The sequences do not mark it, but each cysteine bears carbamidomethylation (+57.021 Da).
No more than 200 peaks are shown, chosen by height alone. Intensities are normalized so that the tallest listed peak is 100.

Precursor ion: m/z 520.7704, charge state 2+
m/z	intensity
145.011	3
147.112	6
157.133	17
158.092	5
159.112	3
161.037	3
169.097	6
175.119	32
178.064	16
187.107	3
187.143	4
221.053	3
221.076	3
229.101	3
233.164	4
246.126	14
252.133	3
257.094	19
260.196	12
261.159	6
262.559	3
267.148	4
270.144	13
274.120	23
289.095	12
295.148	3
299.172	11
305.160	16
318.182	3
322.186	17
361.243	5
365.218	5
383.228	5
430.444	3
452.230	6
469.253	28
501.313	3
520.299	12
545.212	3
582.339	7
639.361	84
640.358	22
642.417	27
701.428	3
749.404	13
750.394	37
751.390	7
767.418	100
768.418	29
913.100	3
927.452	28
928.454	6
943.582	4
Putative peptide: LCQGLFFR, probability 99%
Formula: C48H73N13O11S | Calculated monoisotopic mass: 1039.5273 Da | Precursor mass error: -1.0 ppm | Species: Homo sapiens | Residues the ladder does not order: none
Explained peaks: 158.092 y1-NH3, 175.119 y1, 233.164 LF-CO internal, 246.126 a2, 261.159 LF internal, 274.120 b2, 289.095 CQ internal, 299.172 QGL internal, 305.160 y2-NH3, 318.182 GLF internal, 322.186 y2, 452.230 y3-NH3, 469.253 y3, 582.339 y4, 639.361 y5, 750.394 y6-NH3, 767.418 y6, 768.418 y6 13C, 927.452 y7, 928.454 y7 13C

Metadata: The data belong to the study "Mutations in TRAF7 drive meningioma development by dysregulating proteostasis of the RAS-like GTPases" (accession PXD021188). In terms of species, the sample is from Homo sapiens. The sample: material: primary meningeal cells; extract: tryptic digest, total proteome. Enzymatic digestion was performed using trypsin. The experiment used Q Exactive HF as its mass spectrometer.